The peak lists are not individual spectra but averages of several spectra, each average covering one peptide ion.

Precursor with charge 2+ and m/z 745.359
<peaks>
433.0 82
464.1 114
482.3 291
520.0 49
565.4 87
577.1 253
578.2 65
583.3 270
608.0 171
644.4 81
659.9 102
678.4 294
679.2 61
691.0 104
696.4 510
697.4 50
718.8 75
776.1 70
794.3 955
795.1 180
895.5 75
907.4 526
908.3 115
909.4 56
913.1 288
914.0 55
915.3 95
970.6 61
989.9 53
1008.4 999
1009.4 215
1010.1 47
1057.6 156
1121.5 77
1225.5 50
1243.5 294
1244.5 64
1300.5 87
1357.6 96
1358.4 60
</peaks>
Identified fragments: [(433.0, "y4"), (464.1, "b5-18"), (482.3, "b5"), (520.0, "y5"), (565.4, "b6-18"), (577.1, "y6"), (578.2, "y6+i"), (583.3, "b6"), (678.4, "b7-18"), (696.4, "b7"), (697.4, "b7+i"), (776.1, "y8-18"), (794.3, "y8"), (895.5, "b9-18"), (907.4, "y9"), (908.3, "y9+i"), (970.6, "b10"), (1008.4, "y10"), (1009.4, "y10+i"), (1057.6, "b11"), (1121.5, "y11"), (1225.5, "b12-18"), (1243.5, "b12"), (1244.5, "b12+i"), (1300.5, "b13"), (1357.6, "b14"), (1358.4, "b14+i")]
Candidate: LAPSLTLGC(+57.02)GSWGGN, confident, 99%
PTMs: carbamidomethylation on C9
Formula: C64H100N18O21S
Bond coverage: 10 of 14
Protein match: Bifunctional aldehyde-alcohol dehydrogenase AdhE (adhE, P0A9Q7)
Position in protein: 413-427
Order not fixed by the main ion series: L1-S4, G8-C9

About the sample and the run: Sample origin: Escherichia coli. For these spectra the fragmentation method was CID. Fragment masses are of low resolution, good to about 0.5 m/z.